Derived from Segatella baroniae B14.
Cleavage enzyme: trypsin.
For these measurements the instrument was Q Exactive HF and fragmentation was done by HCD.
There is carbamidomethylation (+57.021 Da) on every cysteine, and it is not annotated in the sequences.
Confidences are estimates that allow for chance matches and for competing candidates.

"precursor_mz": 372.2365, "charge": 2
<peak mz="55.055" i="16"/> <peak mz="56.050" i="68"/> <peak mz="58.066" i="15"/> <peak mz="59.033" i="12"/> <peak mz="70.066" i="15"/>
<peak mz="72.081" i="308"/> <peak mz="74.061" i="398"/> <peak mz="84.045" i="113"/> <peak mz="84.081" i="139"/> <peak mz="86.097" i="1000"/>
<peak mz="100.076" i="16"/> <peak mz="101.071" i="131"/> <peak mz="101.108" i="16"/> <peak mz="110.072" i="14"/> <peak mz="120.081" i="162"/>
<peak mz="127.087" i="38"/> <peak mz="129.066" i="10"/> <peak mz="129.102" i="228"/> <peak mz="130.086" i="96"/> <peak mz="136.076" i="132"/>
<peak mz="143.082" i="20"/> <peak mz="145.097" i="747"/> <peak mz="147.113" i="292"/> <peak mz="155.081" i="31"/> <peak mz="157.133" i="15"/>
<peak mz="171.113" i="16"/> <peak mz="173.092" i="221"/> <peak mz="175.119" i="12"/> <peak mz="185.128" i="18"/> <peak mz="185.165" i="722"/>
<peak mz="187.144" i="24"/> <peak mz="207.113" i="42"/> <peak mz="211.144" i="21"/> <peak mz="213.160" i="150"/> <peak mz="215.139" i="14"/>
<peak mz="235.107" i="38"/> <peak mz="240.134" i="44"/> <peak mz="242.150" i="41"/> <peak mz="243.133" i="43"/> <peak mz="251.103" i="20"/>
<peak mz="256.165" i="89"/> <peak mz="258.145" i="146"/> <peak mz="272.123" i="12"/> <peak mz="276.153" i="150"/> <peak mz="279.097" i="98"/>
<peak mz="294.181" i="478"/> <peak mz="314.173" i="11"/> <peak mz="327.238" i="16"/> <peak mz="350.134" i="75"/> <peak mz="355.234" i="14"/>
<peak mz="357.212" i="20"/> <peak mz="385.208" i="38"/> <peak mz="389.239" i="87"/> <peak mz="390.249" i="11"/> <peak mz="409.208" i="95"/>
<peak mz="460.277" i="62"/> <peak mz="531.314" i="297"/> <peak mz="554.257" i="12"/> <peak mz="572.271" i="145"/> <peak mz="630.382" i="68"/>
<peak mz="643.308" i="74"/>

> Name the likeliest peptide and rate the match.
LVAAIEK (99%)

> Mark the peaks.
  147.113 y1 +K
  276.153 y2 +E
  389.239 y3 +I
  460.277 y4 +A
  531.314 y5 +A
  630.382 y6 +V
  213.160 b2 +LV
  355.234 b4 +AA
  129.102 y1-H2O
  130.086 y1-NH3
  258.145 y2-H2O
  185.165 a2
  327.238 a4
  143.082 internal AA
  157.133 internal AI-CO
  171.113 internal VA
  185.128 internal AI
  215.139 internal IE-CO
  242.150 internal VAA
  243.133 internal IE
  256.165 internal AAI
  314.173 internal AIE
  385.208 internal AAIE
  72.081 immonium V
  84.045 immonium E-H2O
  84.081 immonium K-NH3
  86.097 immonium L/I
  101.108 immonium K

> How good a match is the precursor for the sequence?
By calculation the m/z is 372.2367, which means an error of -0.6 ppm.